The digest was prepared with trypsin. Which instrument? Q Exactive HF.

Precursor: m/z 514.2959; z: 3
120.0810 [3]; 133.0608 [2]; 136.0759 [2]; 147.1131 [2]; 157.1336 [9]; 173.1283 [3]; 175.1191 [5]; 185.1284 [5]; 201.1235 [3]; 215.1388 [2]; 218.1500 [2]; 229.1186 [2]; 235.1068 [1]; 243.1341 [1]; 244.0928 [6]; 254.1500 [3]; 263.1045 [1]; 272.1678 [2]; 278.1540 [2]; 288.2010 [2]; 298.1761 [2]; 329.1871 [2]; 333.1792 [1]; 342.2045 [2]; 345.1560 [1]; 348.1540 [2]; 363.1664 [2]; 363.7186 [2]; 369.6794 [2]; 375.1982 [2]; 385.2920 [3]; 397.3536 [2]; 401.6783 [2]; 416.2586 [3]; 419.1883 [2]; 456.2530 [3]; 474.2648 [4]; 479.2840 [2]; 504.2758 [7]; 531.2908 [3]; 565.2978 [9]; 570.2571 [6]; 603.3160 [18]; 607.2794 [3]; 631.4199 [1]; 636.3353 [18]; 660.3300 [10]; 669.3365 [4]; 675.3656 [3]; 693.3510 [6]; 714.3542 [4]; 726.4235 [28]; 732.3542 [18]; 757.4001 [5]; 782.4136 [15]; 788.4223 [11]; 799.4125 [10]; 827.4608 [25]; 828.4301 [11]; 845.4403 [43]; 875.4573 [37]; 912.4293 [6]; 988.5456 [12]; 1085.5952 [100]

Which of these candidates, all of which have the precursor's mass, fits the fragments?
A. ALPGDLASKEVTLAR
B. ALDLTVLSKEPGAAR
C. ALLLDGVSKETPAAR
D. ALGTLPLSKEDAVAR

D, that is, ALGTLPLSKEDAVAR. The b and y ions that match come to 2 for A, 2 for B, 2 for C and 9 for D.

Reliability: 0.99
Peak assignments:
175.1191	y1
416.2586	y4
531.2908	y5
660.3300	y6
788.4223	y7
875.4573	y8
988.5456	y9
1085.5952	y10
185.1284	b2
675.3656	b14-NH3(2+)
157.1336	a2
173.1283	int LS-CO
201.1235	int LS
215.1388	int TL
298.1761	int PLS